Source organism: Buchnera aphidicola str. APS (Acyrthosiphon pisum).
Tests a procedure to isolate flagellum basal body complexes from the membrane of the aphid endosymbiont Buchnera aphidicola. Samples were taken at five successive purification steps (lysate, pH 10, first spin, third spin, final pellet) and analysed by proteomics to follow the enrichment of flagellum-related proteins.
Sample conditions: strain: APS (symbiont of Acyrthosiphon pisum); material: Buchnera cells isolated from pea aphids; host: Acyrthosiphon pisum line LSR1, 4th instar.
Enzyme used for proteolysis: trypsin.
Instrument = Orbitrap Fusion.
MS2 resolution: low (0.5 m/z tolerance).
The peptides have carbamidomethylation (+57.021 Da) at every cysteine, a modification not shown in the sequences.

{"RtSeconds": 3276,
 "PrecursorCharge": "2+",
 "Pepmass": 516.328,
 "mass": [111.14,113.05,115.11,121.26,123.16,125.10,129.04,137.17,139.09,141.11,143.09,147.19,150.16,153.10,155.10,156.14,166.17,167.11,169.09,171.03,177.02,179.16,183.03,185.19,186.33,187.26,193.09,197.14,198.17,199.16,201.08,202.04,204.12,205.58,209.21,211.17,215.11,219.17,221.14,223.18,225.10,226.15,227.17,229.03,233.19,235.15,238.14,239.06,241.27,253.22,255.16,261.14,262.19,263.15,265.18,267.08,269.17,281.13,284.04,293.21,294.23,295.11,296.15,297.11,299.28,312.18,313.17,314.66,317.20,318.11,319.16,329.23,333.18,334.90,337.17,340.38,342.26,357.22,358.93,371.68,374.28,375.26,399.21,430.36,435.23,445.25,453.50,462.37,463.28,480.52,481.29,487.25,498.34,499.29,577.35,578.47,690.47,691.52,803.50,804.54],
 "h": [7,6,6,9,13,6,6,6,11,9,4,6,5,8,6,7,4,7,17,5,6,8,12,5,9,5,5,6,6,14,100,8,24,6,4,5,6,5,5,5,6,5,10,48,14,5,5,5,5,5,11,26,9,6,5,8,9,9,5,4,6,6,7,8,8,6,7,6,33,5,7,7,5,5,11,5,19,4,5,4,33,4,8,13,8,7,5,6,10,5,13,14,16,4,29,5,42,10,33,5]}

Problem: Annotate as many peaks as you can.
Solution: 129.04 [y1-H2O] | 147.19 [y1] | 201.08 [a2] | 204.12 [y2] | 211.17 [b2-H2O] | 229.03 [b2] | 317.20 [y3] | 342.26 [b3] | 430.36 [y4] | 577.35 [y5] | 578.47 [y5 isotope] | 690.47 [y6] | 691.52 [y6 isotope] | 803.50 [y7] | 804.54 [y7 isotope]

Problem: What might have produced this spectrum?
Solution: DLILFIIGK
ID confidence: 90%
Alternative assignments: DIILFIIGK (prob. 5%)
The I/L forms fit the peaks equally well.

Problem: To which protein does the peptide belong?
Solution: 3-isopropylmalate dehydratase large subunit (leuC, P56934), residues 182 to 190.